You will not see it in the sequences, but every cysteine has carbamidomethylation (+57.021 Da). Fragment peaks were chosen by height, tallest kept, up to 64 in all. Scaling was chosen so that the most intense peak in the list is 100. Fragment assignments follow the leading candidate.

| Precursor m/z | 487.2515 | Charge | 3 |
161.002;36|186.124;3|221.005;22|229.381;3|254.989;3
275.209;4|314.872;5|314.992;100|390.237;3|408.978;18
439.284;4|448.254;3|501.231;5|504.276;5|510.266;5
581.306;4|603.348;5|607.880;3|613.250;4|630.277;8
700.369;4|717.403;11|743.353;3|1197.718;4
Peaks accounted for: y2 = 275.209, y3 = 390.237, b4 = 501.231, y4 = 504.276, y5 = 603.348, b5-NH3 = 613.250, b5 = 630.277, y6-NH3 = 700.369, y6 = 717.403, b6 = 743.353
Possible peptides:
1) KENEEINVNDKK (confidence 0.99)
Theoretical neutral mass: 1458.7314 Da
Explained intensity: 20%
Bonds covered: 7 of 11
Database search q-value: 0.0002
Neutral mass: 1458.733 Da

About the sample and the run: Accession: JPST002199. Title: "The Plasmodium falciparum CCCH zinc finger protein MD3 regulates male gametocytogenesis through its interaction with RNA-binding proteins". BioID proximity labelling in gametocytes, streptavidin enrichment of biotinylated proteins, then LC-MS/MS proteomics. The proteins had been digested by trypsin. Fragmentation was done with HCD.